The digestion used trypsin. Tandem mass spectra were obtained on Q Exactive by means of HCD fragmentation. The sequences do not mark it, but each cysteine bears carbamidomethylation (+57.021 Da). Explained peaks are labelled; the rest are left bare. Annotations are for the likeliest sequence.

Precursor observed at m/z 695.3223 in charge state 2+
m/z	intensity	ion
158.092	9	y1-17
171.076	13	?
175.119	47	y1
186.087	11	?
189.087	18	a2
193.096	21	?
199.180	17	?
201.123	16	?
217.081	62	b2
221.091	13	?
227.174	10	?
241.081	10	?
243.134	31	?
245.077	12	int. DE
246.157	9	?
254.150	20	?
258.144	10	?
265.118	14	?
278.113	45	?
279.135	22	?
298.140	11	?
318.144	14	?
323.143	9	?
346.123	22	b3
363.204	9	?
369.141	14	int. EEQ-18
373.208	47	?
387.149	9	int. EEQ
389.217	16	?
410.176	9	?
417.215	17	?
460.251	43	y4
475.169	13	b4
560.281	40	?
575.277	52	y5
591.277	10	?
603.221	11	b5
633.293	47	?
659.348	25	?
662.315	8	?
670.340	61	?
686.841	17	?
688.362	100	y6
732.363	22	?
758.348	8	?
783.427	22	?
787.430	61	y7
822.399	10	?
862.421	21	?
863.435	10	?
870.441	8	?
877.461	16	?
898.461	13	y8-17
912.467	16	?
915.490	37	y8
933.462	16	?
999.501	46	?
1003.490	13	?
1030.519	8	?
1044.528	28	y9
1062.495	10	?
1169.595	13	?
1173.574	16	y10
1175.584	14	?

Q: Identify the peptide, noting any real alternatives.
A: TDEEQVIDGLDR (0.90)